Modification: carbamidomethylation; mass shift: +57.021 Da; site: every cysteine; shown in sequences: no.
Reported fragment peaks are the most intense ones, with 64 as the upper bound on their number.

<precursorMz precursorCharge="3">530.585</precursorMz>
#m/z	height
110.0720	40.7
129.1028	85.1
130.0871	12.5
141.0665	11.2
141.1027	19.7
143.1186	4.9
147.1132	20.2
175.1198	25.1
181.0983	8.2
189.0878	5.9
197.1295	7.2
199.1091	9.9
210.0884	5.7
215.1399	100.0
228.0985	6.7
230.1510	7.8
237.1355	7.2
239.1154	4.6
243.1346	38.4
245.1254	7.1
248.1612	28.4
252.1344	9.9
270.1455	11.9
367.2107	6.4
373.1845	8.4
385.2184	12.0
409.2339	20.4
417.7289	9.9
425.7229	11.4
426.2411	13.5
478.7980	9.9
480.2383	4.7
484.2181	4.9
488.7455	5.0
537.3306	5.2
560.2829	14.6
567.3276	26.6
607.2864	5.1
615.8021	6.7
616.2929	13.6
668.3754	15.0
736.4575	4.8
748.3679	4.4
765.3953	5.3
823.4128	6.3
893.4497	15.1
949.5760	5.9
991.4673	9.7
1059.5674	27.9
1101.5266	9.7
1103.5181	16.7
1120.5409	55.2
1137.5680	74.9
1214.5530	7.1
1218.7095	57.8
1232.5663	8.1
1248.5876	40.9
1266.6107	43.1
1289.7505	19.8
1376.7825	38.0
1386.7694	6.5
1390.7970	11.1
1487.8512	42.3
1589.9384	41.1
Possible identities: {"LEDLCNWVGQAER": "secure"}
PTMs: only the fixed ones
Chemical formula: C67H104N20O23S
Intensity explained: 17%
Cleavages seen: 6 of 12
From protein: Microtubule-actin cross-linking factor 1, isoforms 1/2/3/4 (Macf1, Q9QXZ0)
Precursor neutral mass: 1588.733 Da
Peak labels:
y1	175.1198
a2	215.1399
b2	243.1346
y4²⁺	252.1344
y8²⁺	480.2383
y5	560.2829
y10-H2O	1214.5530
y10	1232.5663

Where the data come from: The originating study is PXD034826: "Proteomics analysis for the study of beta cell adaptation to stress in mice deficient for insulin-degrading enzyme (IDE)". Biological source: Mus musculus. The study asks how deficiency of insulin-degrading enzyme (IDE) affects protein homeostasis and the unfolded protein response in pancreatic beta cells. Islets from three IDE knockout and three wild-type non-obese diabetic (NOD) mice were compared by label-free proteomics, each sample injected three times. Digest: trypsin. Instrument used: timsTOF. Peaks come from MaxQuant's processed lists, in which most multiply charged fragments are given as 1+.